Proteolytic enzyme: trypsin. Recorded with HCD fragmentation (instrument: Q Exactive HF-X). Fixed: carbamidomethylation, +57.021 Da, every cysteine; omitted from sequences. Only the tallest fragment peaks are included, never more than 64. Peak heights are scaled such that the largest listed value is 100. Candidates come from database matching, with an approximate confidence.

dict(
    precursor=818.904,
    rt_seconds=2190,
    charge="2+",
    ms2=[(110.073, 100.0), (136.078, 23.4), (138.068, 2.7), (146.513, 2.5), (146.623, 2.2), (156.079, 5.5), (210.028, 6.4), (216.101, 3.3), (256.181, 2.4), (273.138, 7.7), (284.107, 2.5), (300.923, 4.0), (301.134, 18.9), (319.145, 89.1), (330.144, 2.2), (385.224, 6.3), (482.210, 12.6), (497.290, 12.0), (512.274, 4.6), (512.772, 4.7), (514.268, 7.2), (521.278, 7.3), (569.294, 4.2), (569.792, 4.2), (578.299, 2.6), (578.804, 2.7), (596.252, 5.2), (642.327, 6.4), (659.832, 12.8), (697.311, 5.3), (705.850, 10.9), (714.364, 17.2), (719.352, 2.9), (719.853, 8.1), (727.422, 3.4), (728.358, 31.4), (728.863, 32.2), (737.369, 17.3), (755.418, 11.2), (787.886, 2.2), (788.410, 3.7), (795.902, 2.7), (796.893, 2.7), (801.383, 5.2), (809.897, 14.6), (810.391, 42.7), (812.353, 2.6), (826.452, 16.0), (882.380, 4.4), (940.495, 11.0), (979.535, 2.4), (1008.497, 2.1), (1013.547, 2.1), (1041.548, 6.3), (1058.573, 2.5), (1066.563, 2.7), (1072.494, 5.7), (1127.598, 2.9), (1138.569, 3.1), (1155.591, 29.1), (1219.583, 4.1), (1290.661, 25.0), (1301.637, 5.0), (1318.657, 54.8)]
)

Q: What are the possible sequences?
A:
  RVEEQLANTNYHY (99%)

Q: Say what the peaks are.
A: 319.15 [y2]; 482.21 [y3]; 596.25 [y4]; 697.31 [y5]; 882.38 [y7]; 256.18 [b2]; 385.22 [b3]; 514.27 [b4]; 642.33 [b5]; 755.42 [b6]; 826.45 [b7]; 940.50 [b8]; 1041.55 [b9]; 521.28 [b9++]; 1155.59 [b10]; 578.30 [b10++]; 1318.66 [b11]; 659.83 [b11++]; 728.36 [b12++]; 301.13 [y2-H2O]; 512.27 [b9-H2O++]; 1138.57 [b10-NH3]; 569.29 [b10-H2O++]; 569.79 [b10-NH3++]; 1301.64 [b11-NH3]; 719.35 [b12-H2O++]; 719.85 [b12-NH3++]; 727.42 [a6]; 1013.55 [a9]; 1127.60 [a10]; 1290.66 [a11]; 809.90 [precursor-H2O++]; 810.39 [precursor-NH3++]; 216.10 [int NT]; 330.14 [int NTN]; 110.07 [immonium H]; 136.08 [immonium Y]; 512.77 [b9-H2O++ isotope]; 578.80 [b10++ isotope]; 728.86 [b12++ isotope]